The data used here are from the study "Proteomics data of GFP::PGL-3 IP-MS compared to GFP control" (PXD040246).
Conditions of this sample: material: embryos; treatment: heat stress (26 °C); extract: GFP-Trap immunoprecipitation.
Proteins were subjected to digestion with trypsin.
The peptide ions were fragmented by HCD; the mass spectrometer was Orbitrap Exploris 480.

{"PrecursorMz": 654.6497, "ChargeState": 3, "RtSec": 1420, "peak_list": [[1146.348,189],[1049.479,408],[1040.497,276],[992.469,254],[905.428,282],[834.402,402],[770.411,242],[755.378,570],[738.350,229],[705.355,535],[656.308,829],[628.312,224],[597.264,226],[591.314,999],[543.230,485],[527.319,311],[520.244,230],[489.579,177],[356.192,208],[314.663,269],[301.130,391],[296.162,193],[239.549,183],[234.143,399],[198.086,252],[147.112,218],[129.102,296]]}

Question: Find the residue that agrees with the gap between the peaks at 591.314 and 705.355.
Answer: The gap equals 114.041 and corresponds to asparagine (N), which has a residue mass of 114.043.

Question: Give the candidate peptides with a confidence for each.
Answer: YHNQLVGTGSAENPM[+15.9949]ISK
Confidence: 99%

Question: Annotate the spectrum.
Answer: 129.10 (y1-H2O) | 147.11 (y1) | 234.14 (y2) | 296.16 (y5++) | 301.13 (b2) | 356.19 (internal-NQL) | 520.24 (b10-H2O++) | 527.32 (y5-CH4SO) | 543.23 (b4) | 591.31 (y5) | 628.31 (a5) | 656.31 (b5) | 705.36 (y6) | 738.35 (b6-NH3) | 755.38 (b6) | 834.40 (y7) | 905.43 (y8) | 992.47 (y9) | 1040.50 (b10-NH3) | 1049.48 (y10)

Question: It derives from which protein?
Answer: Dicer-related helicase (drh-1, G5EDI8), residues 668 to 685.

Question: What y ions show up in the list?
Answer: y1, y2, y5, y6, y7, y8, y9 and y10.

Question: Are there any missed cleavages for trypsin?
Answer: No site was missed.

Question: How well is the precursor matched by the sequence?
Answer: Expected m/z 654.6510; deviation -2.0 ppm.